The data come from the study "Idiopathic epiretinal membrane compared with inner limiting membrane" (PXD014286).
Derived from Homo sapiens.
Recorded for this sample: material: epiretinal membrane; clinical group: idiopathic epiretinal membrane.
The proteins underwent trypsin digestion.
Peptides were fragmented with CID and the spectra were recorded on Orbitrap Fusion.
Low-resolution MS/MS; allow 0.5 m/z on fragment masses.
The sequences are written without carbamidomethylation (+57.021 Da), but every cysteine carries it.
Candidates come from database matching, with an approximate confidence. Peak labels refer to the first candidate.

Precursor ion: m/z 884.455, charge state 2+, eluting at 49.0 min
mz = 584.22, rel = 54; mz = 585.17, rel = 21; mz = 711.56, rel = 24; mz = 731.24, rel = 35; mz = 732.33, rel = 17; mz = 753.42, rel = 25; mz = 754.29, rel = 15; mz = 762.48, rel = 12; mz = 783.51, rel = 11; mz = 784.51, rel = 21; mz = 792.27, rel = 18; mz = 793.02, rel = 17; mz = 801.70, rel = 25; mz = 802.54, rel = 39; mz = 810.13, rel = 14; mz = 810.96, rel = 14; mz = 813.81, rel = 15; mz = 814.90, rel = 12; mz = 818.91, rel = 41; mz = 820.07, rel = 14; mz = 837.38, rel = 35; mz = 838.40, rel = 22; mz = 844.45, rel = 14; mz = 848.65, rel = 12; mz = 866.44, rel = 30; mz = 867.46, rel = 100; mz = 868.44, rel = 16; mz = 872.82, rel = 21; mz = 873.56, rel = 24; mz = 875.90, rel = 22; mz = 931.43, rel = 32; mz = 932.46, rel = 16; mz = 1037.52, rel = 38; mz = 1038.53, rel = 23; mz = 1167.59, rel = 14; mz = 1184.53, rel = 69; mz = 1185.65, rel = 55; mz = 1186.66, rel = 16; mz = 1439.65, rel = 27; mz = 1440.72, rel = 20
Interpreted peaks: y5 (584.22), y6 +F (731.24), y7 +L (844.45), y8 +S (931.43), b8 (837.38), b10 +SL (1037.52), b11 +F (1184.53), b14 +PSA (1439.65), b11-NH3 (1167.59), y5 M+1 (585.17), y6 M+1 (732.33), b8 M+1 (838.40), y8 M+1 (932.46), b10 M+1 (1038.53), b11 M+1 (1185.65), b14 M+1 (1440.72)
Best match: LDGNPINLSLFPSAYF
Confidence: 90%
Lower-ranked matches: n/a
Mods: none; Calculated mass: 1766.8879 Da; Intensity explained: 47%; Cleavages seen: 5 of 15; Source protein: Opticin (OPTC, Q9UBM4); Location: 306-321; Taxon: Homo sapiens; Peptide ends: one end was not made by the enzyme; Stretches of unproven order: L1-L8, P12-A14, Y15-F16